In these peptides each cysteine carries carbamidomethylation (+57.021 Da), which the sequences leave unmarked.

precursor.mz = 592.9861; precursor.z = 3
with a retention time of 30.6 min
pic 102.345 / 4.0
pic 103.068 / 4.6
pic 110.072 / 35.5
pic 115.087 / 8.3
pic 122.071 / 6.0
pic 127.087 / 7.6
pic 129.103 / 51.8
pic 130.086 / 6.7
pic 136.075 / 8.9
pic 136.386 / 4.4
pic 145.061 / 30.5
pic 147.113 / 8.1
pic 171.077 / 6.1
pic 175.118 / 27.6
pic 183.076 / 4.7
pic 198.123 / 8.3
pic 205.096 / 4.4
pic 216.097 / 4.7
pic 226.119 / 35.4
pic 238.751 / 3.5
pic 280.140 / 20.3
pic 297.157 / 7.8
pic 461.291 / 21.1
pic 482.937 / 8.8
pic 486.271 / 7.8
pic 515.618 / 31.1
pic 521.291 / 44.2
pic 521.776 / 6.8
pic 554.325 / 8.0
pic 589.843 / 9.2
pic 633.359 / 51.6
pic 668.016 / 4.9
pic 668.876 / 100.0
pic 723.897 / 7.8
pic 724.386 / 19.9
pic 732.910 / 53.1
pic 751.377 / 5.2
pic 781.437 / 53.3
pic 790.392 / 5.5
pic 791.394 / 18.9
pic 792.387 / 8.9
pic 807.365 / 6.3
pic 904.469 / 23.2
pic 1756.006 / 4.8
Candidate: SGAPQASAADVVVVHGRR (0.99)
Molecular formula: C74H125N27O24
Error: -1.5 ppm
Intensity explained: 65%
Backbone bonds with an ion: 9 of 17
From protein: 3-ketoacyl-CoA thiolase, peroxisomal (ACAA1, P09110)
Location: 28-45
Organism: Homo sapiens
Cleavage: one end was not made by the enzyme
Assigned peaks: 110.072: imm. H; 145.061: b2; 175.118: y1; 198.123: int. PQ-CO; 216.097: b3; 226.119: int. PQ; 297.157: int. APQ; 461.291: y8^2; 521.291: y15^3; 554.325: y10^2; 589.843: y11^2; 633.359: y12^2; 668.876: y13^2; 723.897: y14-H2O^2; 724.386: y14-NH3^2; 732.910: y14^2; 781.437: y15^2

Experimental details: The specimen is from Homo sapiens. The sample: run type: fraction series; material: kidney cortex biopsy, pooled; fraction: gel slice 15. Proteins were subjected to digestion with trypsin. Run on Q Exactive HF.